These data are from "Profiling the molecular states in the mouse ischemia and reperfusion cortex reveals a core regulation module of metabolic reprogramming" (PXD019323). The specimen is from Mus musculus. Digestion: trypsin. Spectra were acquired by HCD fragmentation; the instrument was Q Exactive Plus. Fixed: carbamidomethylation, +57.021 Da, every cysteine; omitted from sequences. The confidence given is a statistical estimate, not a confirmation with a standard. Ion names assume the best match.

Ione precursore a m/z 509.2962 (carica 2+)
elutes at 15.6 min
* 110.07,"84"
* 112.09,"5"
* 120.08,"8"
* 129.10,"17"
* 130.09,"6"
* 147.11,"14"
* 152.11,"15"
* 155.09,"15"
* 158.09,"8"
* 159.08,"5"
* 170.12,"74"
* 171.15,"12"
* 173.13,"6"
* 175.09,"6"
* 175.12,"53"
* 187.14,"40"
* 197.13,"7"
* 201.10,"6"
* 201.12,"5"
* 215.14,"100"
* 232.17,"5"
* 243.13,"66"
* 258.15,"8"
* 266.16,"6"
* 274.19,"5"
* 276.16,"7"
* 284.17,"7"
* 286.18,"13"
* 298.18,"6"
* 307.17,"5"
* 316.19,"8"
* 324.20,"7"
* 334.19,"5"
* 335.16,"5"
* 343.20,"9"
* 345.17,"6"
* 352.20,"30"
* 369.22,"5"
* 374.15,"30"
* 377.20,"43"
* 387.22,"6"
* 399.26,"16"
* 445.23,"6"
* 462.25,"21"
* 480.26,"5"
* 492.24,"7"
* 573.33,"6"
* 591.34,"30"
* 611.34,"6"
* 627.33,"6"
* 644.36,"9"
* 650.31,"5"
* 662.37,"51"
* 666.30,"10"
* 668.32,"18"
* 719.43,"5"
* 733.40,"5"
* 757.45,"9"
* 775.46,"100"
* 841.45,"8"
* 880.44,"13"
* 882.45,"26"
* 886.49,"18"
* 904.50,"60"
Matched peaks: [(147.11, "y1+ +K"), (276.16, "y2+ +E"), (377.20, "y3+ +T"), (591.34, "y4+ +K(hib)"), (662.37, "y5+ +A"), (775.46, "y6+ +L"), (904.50, "y7+ +E"), (243.13, "b2+ +IE"), (129.10, "y1-H2O+"), (130.09, "y1-NH3+"), (258.15, "y2-H2O+"), (573.33, "y4-H2O+"), (644.36, "y5-H2O+"), (757.45, "y6-H2O+"), (886.49, "y7-H2O+"), (215.14, "a2+"), (286.18, "internal-AK(hib)"), (298.18, "internal-K(hib)T-H2O"), (316.19, "internal-K(hib)T"), (369.22, "internal-AK(hib)T-H2O"), (387.22, "internal-AK(hib)T"), (399.26, "internal-LAK(hib)"), (445.23, "internal-K(hib)TE")]
Potential peptides: {"IELAK(hib)TEK": "fairly high"}
Formula: C45H80N10O16
Calculated mass: 1016.5754 Da
Explained intensity: 50%
Backbone bonds with an ion: 7 of 7
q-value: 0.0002
Stretches of unproven order: none